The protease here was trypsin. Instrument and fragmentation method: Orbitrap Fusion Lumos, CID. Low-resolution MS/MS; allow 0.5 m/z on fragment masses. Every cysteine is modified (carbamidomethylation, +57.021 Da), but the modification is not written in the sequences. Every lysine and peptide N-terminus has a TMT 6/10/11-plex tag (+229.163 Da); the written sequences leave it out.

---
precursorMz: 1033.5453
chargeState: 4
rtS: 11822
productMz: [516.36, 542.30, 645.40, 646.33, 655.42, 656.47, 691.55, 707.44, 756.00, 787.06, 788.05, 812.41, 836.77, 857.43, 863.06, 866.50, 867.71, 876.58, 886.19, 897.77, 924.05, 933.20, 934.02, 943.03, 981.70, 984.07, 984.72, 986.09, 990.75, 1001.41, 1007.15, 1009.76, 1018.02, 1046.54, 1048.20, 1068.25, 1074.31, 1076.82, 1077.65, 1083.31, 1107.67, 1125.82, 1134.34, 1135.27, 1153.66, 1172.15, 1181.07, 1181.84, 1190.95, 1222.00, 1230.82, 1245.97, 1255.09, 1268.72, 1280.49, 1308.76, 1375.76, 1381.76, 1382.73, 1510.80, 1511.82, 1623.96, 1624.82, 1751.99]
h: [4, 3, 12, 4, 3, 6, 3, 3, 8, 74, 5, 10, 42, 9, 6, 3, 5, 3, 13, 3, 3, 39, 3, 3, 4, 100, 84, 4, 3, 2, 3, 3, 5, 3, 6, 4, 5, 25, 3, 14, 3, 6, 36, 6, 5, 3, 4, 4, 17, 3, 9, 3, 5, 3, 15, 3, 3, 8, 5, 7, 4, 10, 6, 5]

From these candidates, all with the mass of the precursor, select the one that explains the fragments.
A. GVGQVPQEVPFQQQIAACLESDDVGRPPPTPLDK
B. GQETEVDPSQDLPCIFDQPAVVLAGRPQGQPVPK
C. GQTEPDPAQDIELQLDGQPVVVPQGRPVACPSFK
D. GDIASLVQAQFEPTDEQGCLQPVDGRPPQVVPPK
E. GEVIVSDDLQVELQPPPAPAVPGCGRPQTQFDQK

(C)

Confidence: 0.99
Marked peaks: 707.44: y4, 787.06: y12 2+, 886.19: y14 2+, 984.07: y16 2+, 1048.20: y17 2+, 1076.82: y18 2+, 1134.34: y19 2+, 1190.95: y20 2+, 1375.76: y23 2+, 516.36: b3, 645.40: b4, 857.43: b6, 1153.66: b9, 1268.72: b10, 1381.76: b11, 1510.80: b12, 756.00: b12 2+, 812.41: b13 2+, 1751.99: b14, 933.20: b15 2+, 1083.31: b18 2+, 1230.82: b21 2+, 1280.49: b22 2+, 1172.15: b20-H2O 2+, 836.77: y13 2+ or y21 3+, 1623.96: b13 or b29-H2O 2+, 646.33: b4 isotope, 1382.73: b11 isotope, 1511.82: b12 isotope